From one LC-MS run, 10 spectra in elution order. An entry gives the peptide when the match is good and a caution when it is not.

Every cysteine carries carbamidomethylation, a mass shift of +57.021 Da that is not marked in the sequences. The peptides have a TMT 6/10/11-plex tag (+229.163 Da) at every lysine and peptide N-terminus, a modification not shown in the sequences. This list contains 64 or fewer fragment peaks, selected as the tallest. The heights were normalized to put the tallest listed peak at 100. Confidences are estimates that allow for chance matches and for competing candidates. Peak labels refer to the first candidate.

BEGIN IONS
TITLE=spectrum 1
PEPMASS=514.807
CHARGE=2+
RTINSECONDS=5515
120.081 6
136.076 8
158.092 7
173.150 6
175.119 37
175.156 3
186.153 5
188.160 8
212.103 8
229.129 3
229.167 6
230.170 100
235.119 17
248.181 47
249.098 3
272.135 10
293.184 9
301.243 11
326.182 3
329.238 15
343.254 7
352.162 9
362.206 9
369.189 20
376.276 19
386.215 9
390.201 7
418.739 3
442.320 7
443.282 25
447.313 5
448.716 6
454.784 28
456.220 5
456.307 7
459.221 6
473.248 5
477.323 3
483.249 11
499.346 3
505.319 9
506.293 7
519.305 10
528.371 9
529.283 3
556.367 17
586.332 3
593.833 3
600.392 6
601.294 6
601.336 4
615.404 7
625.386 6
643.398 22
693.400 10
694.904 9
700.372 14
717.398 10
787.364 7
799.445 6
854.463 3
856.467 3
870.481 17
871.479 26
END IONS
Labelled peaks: 175.119 y1; 386.215 y3; 473.248 y4; 586.332 y5; 700.372 y6; 329.238 b1; 443.282 b2; 556.367 b3; 643.398 b4; 158.092 y1-NH3; 272.135 y2-NH3; 369.189 y3-NH3; 456.220 y4-NH3; 625.386 b4-H2O; 301.243 a1; 528.371 a3; 615.404 a4; 506.293 prec-NH3^2+; 230.170 tag ion
Possible identities:
- VNLSPNR [moderate, 80%]

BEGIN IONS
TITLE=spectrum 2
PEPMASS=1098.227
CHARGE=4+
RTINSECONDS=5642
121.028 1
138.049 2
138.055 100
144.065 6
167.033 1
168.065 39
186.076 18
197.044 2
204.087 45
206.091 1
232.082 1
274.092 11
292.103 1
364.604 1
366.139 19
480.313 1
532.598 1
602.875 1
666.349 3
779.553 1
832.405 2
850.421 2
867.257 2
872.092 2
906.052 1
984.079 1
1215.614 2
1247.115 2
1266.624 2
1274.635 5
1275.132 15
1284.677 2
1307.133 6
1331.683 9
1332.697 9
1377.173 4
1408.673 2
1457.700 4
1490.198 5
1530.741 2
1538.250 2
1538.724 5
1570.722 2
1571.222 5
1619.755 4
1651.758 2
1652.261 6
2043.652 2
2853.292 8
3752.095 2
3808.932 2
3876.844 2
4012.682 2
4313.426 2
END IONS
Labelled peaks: none
Possible identities: no peptide assigned

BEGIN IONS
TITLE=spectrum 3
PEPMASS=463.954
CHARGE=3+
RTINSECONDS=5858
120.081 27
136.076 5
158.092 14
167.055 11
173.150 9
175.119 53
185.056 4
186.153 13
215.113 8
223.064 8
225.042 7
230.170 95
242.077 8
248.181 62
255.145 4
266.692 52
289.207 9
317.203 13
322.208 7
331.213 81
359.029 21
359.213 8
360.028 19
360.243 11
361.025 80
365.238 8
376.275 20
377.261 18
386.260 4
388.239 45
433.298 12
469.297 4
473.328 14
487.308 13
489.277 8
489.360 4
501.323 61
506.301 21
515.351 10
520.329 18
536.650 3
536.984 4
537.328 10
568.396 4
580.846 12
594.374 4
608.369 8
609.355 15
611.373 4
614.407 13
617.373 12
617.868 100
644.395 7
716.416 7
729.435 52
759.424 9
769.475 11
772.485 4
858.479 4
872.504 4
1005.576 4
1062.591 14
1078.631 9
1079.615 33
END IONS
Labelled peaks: 175.119 y1; 266.692 y2^2+; 331.213 y3^2+; 537.328 y7^2+; 317.203 b1; 388.239 b2; 501.323 b3; 614.407 b4; 729.435 b5; 858.479 b6; 608.369 b7^2+; 158.092 y1-NH3; 515.351 y2-NH3; 644.395 y3-NH3; 322.208 y3-H2O^2+; 759.424 y4-NH3; 872.504 y5-NH3; 289.207 a1; 360.243 a2; 473.328 a3; 230.170 tag ion
Possible identities:
- SALLDEKR [strong, 95%]

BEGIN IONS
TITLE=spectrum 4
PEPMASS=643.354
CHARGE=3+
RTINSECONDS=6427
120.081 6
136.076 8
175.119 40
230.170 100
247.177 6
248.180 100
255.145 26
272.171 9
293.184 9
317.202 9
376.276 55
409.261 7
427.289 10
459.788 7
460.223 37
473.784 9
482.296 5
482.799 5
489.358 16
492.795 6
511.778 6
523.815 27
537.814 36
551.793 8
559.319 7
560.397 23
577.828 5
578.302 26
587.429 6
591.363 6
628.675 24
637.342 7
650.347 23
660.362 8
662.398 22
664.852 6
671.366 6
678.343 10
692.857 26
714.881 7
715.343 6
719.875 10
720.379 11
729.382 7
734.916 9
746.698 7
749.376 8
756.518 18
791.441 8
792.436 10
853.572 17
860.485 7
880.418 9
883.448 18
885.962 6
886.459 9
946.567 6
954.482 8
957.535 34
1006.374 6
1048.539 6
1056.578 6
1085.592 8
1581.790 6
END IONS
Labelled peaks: 175.119 y1; 272.171 y2; 559.319 y5; 660.362 y6; 860.485 y8; 957.535 y9; 1085.592 y11; 734.916 y14^2+; 460.223 b2; 578.302 b9^2+; 255.145 y2-NH3; 883.448 b6-NH3; 954.482 b7-NH3; 719.875 b12-H2O^2+; 317.202 a1; 637.342 prec-H2O^3+; 230.170 tag ion; 720.379 b12-H2O^2+ isotope
Possible identities:
- DDINRGAPSITSVTPR [strong, 95%]

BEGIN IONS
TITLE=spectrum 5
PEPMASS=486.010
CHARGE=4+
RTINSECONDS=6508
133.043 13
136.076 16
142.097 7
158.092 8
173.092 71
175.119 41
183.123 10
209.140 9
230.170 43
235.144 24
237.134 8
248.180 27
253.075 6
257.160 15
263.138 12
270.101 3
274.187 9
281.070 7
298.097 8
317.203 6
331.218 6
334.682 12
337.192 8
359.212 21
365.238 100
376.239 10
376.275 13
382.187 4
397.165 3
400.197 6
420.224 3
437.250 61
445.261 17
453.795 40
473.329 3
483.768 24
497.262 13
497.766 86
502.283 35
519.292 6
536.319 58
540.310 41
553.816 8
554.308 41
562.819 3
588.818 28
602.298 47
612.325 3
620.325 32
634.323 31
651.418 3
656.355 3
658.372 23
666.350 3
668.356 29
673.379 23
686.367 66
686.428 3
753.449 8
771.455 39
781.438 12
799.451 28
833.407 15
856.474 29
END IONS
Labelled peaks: none
Possible identities: unknown

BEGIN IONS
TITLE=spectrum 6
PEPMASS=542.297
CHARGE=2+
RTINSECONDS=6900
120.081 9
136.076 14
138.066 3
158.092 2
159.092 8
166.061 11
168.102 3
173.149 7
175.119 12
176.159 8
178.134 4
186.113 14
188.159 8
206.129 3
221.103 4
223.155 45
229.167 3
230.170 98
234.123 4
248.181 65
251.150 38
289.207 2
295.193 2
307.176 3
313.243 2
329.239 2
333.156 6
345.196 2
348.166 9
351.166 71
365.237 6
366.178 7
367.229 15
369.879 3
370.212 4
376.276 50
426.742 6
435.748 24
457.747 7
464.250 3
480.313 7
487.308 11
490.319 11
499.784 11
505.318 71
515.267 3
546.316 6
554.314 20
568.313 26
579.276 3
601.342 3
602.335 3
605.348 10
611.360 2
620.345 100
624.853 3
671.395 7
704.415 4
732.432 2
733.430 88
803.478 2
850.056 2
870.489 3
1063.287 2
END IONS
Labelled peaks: none
Possible identities: unknown

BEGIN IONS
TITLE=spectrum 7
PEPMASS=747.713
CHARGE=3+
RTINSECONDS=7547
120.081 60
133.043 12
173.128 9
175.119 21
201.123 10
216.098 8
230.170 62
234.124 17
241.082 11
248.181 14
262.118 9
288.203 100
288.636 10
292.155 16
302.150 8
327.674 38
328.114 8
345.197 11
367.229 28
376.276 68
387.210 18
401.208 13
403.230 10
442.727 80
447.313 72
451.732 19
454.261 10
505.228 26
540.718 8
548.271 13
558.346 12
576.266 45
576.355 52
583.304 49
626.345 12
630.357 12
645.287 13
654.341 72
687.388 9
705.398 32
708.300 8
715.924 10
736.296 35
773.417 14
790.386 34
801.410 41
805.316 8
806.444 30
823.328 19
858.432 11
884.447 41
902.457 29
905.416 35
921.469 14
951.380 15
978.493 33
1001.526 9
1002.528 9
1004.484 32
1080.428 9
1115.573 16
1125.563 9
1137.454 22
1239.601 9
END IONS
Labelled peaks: none
Possible identities: unassigned

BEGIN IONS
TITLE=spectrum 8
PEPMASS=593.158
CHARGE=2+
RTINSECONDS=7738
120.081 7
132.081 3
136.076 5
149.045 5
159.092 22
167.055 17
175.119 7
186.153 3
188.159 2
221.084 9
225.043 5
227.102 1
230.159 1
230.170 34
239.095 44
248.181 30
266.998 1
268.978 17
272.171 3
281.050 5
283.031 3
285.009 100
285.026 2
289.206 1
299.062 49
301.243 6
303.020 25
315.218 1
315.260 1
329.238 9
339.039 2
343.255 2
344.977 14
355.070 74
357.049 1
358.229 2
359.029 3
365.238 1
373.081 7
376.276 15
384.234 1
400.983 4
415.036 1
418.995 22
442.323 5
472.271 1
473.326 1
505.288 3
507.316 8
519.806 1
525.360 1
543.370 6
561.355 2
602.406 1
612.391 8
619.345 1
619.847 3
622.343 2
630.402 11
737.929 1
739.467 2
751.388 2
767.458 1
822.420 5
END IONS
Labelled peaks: none
Possible identities: unidentified

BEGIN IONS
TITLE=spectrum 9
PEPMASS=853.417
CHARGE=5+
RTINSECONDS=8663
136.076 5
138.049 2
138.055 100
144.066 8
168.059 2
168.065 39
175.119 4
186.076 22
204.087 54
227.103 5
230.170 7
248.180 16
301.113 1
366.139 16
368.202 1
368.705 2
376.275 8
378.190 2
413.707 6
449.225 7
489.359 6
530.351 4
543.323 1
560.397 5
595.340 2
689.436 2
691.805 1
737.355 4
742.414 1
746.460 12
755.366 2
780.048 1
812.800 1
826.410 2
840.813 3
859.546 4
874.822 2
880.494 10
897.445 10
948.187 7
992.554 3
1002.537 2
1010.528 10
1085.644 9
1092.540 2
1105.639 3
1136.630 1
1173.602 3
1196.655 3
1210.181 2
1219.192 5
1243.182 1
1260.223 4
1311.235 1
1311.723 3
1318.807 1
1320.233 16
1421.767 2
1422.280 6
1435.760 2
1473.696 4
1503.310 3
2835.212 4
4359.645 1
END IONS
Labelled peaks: none
Possible identities: no peptide assigned

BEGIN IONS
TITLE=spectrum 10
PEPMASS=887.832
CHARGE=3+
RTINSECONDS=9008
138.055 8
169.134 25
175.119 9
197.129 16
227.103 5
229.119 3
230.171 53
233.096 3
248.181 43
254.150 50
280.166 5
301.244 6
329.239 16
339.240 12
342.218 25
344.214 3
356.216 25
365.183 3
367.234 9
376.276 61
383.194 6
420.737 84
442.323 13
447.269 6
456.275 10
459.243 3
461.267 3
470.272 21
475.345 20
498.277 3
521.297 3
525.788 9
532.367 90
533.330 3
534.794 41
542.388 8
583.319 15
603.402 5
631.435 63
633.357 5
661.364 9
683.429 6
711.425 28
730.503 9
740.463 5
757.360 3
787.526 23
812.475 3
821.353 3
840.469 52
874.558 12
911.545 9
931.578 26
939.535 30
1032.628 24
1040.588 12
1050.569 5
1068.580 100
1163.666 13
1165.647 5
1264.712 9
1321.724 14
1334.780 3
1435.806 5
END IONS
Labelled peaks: 376.276 y1; 475.345 y2; 532.367 y3; 631.435 y4; 730.503 y5; 787.526 y6; 874.558 y7; 931.578 y8; 1032.628 y9; 1163.666 y10; 329.239 b1; 442.323 b2; 711.425 b5-CH4SO; 840.469 b6-CH4SO; 939.535 b7-CH4SO; 1068.580 b8-CH4SO; 1321.724 b11-CH4SO; 301.244 a1; 254.150 int. PVG; 367.234 int. PVGL; 383.194 int. EPVG; 498.277 int. PVGLM; 230.171 tag ion
Possible identities:
- VIM[+15.9949]GEEVEPVGLMTGSGVVGVK [strong, 85%]

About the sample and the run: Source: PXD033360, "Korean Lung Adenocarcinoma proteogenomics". The analysed material came from Homo sapiens. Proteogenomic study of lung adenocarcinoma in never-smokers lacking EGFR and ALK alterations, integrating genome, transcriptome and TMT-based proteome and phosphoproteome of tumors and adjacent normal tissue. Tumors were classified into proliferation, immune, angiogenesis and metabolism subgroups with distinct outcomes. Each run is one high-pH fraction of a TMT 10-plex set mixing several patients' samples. Cryo-pulverized tissue lysed in 8 M urea, reduced, alkylated, LysC/trypsin digested, TMT 10-plex labelled, high-pH reversed-phase fractionated (24 fractions), nanoLC C18 50 cm, 180 min gradient, Q Exactive DDA HCD. Sample conditions: material: lung tissue; clinical group: never-smoker lung adenocarcinoma without EGFR or ALK alteration; extract: tryptic peptides, high-pH reversed-phase fraction, global proteome; fraction: 3. Cleavage enzyme: trypsin. Fragment spectra were generated by HCD and measured on Q Exactive.